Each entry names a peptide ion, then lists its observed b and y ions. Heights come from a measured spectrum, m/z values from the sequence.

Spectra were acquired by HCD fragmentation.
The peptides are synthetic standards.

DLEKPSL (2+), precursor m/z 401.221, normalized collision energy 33
132.102|76 [y1+];
219.134|85 [y2+];
229.118|99 [b2+];
287.166|2 [y5++];
292.158|2 [b5++];
316.187|999 [y3+];
343.708|21 [y6++];
358.161|12 [b3+];
444.282|138 [y4+];
486.256|3 [b4+];
573.324|213 [y5+];
583.309|12 [b5+];
670.341|11 [b6+];
686.408|6 [y6+]

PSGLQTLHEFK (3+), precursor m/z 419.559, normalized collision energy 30
147.113|999 [y1+];
185.092|345 [b2+];
280.645|192 [y4++];
294.181|377 [y2+];
355.198|196 [b4+];
387.711|140 [y6++];
417.727|150 [b8++];
423.224|141 [y3+];
482.248|235 [b9++];
483.256|204 [b5+];
508.282|225 [y8++];
536.793|314 [y9++];
555.783|205 [b10++];
560.283|559 [y4+];
580.309|950 [y10++];
673.367|235 [y5+];
774.414|431 [y6+];
902.473|211 [y7+]

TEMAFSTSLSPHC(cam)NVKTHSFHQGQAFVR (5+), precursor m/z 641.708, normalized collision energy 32
175.119|212 [y1+];
231.098|999 [b2+];
362.138|171 [b3+];
421.256|64 [y3+];
433.175|82 [b4+];
471.749|105 [y8++];
588.799|104 [y10++];
657.329|134 [y11++];
677.373|246 [y6+];
685.003|363 [y17+++];
707.852|145 [y12++];
717.354|734 [y18+++];
771.900|125 [y13++];
784.059|71 [y20+++];
805.432|169 [y7+];
813.070|248 [y21+++];
821.434|106 [y14++];
846.752|166 [y22+++];
875.763|294 [y23+++];
942.490|112 [y8+];
958.471|148 [y16++];
1027.000|118 [y17++];
1075.527|266 [y18++];
1119.043|72 [y19++]

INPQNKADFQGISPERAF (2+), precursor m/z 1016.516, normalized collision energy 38
228.134|330 [b2+];
393.224|316 [y3+];
522.267|123 [y4+];
619.320|525 [y5+];
706.352|609 [y6+];
707.360|78 [b13++];
766.421|27 [b7+];
790.397|37 [y14++];
819.436|111 [y7+];
876.457|649 [y8+];
902.952|114 [y16++];
1004.516|355 [y9+];
1151.584|999 [y10+];
1266.611|609 [y11+];
1337.648|761 [y12+];
1465.743|246 [y13+];
1579.786|225 [y14+];
1804.898|101 [y16+]

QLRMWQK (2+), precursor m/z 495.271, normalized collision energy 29
147.113|900 [y1+];
242.150|35 [b2+];
275.171|130 [y2+];
358.189|108 [b5++];
398.251|104 [b3+];
422.218|239 [b6++];
431.242|27 [y6++];
461.251|84 [y3+];
529.292|250 [b4+];
592.291|88 [y4+];
715.371|940 [b5+];
748.392|169 [y5+];
843.429|999 [b6+]

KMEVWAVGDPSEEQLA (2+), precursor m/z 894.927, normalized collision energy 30
203.139|206 [y2+];
260.143|50 [b2+];
331.198|64 [y3+];
389.185|105 [b3+];
488.254|348 [b4+];
665.311|38 [b12++];
674.333|297 [b5+];
729.832|95 [b13++];
745.370|462 [b6+];
773.368|271 [y7+];
844.439|999 [b7+];
850.403|104 [b15++];
901.460|109 [b8+];
945.416|60 [y9+];
1016.487|616 [b9+];
1200.572|66 [b11+];
1329.614|108 [b12+];
1458.657|56 [b13+]

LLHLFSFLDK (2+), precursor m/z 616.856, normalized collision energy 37
147.113|926 [y1+];
227.175|304 [b2+];
262.140|954 [y2+];
364.234|999 [b3+];
375.224|445 [y3+];
477.318|209 [b4+];
503.771|570 [y8++];
522.292|148 [y4+];
609.324|302 [y5+];
624.387|182 [b5+];
756.393|677 [y6+];
858.487|107 [b7+];
869.477|509 [y7+];
1006.536|149 [y8+]

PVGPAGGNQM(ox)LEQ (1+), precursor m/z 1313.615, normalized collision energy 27
147.076|4 [y1+];
197.128|5 [b2+];
254.150|15 [b3+];
351.203|8 [b4+];
422.240|63 [b5+];
479.261|72 [b6+];
536.283|72 [b7+];
650.326|241 [b8+];
664.297|65 [y5+];
778.384|324 [b9+];
835.361|51 [y7+];
892.383|212 [y8+];
925.420|213 [b10+];
963.420|23 [y9+];
1038.504|294 [b11+];
1060.473|323 [y10+];
1117.494|999 [y11+];
1167.546|692 [b12+];
1216.563|69 [y12+]

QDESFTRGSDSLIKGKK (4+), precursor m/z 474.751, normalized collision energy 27
147.113|187 [y1+];
230.666|22 [y4++];
244.093|38 [b2+];
275.208|20 [y2+];
287.208|47 [y5++];
332.229|97 [y3+];
343.750|25 [y6++];
387.266|293 [y7++];
396.907|123 [y11+++];
430.589|460 [y12+++];
444.779|32 [y8++];
460.324|197 [y4+];
479.612|725 [y13+++];
488.295|29 [y9++];
508.623|999 [y14+++];
516.806|107 [y10++];
551.637|370 [y15+++];
573.408|118 [y5+];
583.964|217 [b16+++];
589.979|251 [y16+++];
645.380|37 [y12++];
718.915|37 [y13++];
762.431|88 [y14++]